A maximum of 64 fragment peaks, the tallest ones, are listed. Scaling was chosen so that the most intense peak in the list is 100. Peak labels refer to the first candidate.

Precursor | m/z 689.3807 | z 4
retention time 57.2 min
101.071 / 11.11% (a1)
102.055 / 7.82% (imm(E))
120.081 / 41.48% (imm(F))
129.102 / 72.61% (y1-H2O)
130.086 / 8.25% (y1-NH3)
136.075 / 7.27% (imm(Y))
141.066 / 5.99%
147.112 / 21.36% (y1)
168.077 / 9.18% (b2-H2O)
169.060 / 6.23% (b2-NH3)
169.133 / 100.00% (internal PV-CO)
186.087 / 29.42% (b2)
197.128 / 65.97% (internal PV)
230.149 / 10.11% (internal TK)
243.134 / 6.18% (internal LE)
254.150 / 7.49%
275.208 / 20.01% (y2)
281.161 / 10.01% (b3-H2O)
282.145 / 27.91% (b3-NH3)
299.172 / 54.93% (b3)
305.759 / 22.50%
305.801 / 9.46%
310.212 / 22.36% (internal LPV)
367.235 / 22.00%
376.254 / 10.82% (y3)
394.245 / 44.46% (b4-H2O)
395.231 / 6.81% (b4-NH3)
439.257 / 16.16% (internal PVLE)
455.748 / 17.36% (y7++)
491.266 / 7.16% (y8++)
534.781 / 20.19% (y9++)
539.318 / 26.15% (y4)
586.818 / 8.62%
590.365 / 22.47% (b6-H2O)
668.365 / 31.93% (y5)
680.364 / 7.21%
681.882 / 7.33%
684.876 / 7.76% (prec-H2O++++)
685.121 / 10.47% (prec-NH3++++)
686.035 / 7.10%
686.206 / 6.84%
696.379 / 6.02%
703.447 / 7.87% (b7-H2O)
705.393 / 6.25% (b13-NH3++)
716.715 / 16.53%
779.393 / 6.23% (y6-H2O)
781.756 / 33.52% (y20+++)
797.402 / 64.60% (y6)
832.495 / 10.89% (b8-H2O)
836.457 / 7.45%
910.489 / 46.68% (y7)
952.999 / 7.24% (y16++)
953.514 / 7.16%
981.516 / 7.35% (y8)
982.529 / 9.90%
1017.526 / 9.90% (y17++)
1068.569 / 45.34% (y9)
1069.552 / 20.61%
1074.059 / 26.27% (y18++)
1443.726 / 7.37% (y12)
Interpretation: QGLLPVLESFKVS(fo)FLSALEEYTKK
Confidence: 60%
Not ruled out: QGLLPVLES(fo)FKVSFLSALEEYTKK 25%

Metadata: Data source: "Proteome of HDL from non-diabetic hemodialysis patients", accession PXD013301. The biological source of the sample is Homo sapiens. The sample: material: HDL from plasma; clinical group: healthy control (potential kidney donor). The digest was prepared with trypsin. The instrument was Q Exactive.